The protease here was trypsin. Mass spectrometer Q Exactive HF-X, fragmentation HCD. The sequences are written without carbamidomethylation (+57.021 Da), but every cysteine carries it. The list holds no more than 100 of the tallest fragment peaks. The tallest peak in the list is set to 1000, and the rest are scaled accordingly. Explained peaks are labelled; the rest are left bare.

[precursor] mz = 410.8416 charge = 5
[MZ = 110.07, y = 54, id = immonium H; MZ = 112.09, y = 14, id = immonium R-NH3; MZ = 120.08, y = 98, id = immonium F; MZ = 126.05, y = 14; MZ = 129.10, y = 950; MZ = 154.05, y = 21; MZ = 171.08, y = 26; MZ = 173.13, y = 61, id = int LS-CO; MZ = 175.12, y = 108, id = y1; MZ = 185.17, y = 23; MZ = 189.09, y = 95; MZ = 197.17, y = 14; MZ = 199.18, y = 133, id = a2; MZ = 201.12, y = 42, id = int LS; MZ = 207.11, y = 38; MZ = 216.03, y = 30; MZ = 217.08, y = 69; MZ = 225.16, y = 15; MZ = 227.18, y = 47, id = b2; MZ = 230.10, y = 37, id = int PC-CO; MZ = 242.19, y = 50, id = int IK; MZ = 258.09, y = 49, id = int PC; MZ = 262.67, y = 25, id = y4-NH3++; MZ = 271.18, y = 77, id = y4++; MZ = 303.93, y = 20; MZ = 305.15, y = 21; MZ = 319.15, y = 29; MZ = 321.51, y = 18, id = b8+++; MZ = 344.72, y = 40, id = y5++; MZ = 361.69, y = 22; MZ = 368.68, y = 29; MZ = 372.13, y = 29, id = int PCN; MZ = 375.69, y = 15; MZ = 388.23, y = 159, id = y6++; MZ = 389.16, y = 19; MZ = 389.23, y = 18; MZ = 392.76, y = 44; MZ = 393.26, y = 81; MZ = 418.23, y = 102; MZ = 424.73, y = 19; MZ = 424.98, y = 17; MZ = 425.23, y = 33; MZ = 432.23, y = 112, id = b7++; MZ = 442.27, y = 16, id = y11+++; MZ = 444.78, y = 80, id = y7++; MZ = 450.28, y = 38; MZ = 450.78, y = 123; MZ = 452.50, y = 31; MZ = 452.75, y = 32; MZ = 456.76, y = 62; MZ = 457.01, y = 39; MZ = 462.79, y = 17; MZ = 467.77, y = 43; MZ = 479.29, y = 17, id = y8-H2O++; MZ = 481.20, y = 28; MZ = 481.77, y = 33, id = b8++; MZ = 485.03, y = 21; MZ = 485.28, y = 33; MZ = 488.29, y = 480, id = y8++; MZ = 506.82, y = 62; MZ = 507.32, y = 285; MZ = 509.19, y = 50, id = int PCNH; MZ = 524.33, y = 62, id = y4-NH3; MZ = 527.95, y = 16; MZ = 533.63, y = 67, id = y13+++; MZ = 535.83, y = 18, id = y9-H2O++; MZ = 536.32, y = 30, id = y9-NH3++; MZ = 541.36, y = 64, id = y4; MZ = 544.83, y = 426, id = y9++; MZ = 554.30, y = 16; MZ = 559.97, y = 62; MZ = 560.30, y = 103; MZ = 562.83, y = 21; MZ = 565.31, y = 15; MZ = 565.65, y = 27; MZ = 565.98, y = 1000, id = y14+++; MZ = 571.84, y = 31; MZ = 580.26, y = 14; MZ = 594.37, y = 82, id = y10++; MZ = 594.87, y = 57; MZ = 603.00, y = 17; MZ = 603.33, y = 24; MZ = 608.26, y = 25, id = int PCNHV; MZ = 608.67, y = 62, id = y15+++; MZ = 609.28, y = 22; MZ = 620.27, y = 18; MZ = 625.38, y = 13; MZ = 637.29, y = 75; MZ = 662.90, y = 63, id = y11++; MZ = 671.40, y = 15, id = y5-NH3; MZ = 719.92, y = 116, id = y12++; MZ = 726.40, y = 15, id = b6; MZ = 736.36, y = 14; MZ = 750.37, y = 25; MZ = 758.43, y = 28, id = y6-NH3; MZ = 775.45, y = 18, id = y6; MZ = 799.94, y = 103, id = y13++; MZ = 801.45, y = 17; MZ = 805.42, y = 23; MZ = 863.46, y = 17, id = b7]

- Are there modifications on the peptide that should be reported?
  No modifications to list.

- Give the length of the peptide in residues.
  Peptide length = 17 residues.

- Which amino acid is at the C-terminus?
  Arginine, written R.

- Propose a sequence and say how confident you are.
  IIKPCNHVLSLSFPIRR [firm, 99%]

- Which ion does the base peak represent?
  m/z 565.98 is labelled y14+++, which refers to the last 14 residues (PCNHVLSLSFPIRR), charge 3+.

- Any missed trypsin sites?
  1, after R16.

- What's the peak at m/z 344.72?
  The peak at m/z 344.72 is assigned to y5++, which represents the last 5 residues (FPIRR), charge 2+.

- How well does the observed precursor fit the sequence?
  The computed m/z is 410.8407; the error is therefore +2.3 ppm.